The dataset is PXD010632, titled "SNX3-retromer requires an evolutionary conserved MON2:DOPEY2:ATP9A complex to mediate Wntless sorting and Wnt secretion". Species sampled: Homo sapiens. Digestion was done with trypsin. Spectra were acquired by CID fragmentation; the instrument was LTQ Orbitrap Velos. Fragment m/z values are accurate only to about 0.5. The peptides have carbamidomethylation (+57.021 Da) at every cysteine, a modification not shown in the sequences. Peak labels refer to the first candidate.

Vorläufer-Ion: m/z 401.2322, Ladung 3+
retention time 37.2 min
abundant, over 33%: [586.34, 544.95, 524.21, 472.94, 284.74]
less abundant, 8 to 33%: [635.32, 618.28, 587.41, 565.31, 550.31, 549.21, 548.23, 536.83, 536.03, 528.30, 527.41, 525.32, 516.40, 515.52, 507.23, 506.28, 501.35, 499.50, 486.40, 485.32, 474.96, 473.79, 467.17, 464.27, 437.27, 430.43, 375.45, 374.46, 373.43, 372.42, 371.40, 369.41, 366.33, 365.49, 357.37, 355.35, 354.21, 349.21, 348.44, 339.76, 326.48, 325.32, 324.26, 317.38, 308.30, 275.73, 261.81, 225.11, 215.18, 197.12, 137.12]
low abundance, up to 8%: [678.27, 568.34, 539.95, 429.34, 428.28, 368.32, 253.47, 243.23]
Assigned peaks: 325.32 -> y3 | 516.40 -> y9²⁺ | 544.95 -> y10²⁺ | 437.27 -> b4 | 550.31 -> b5 | 275.73 -> b5²⁺ | 678.27 -> b6 | 339.76 -> b6²⁺ | 137.12 -> y1-H2O | 308.30 -> b3 or y3-NH3 | 524.21 -> y5 or b10²⁺
Potential peptides:
#1 LGHELQQAGLK[+8.0142], very high
Modified residues: a heavy SILAC label on K11 | Molecular formula: C46[13C]6H88N14[15N]2O16 | Precursor mass error: +3.4 ppm | Explained intensity: 19% | Backbone bonds with an ion: 6 of 10 | Protein match: Nuclear mitotic apparatus protein 1 (NUMA1, Q14980) | Residues: 1655-1665 | Protein's organism: Homo sapiens | Neutral mass: 1200.675 Da | Residues the ladder does not order: H3-E4, Q7-A8, G9-K11